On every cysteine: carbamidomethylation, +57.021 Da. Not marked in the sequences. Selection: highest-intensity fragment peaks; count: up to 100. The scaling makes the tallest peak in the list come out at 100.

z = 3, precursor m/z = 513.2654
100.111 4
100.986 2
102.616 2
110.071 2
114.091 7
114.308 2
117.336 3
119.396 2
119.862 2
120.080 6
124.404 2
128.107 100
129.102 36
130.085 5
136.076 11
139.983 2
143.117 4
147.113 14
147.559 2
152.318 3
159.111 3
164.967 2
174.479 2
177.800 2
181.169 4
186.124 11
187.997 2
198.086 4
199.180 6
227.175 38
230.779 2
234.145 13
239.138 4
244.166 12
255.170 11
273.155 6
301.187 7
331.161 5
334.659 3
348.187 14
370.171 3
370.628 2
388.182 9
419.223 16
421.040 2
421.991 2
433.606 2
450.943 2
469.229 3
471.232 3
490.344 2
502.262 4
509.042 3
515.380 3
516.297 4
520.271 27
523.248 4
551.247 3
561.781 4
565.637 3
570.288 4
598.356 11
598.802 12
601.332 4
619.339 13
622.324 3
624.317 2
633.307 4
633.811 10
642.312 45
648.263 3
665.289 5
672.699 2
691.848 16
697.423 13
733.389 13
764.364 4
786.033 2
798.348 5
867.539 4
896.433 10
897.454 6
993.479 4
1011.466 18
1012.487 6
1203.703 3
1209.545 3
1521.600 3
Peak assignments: 147.113 y1+ +K, 234.145 y2+ +S, 348.187 y3+ +N, 419.223 y4+ +A, 520.271 y5+ +T, 619.339 y6+ +V, 733.389 y7+ +N, 1011.466 y9+ +DY, 570.288 y10++ +K, 598.802 y11++ +G, 642.312 y12++ +S, 691.848 y13++ +V, 255.170 b2+ +[Acetyl]-IV, 129.102 y1-H2O+, 130.085 y1-NH3+, 331.161 y3-NH3+, 502.262 y5-H2O+, 601.332 y6-H2O+, 561.781 y10-NH3++, 633.307 y12-H2O++, 128.107 a1+, 227.175 a2+, 186.124 int(GK), 273.155 int(SGK), 388.182 int(SGKD), 136.076 imm(Y)
Candidate: [Acetyl]-IVSGKDYNVTANSK
ID confidence: confident
Explained intensity: 65%
Protein match: L-lactate dehydrogenase A chain (LDHA, P00338)
Position in protein: 77-90
Species: Homo sapiens
Measured neutral mass: 1536.774 Da
Stretches of unproven order: D6-Y7

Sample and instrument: The sample analysed here came from Homo sapiens. Proteolysis was carried out with trypsin. Method used for fragmentation: HCD.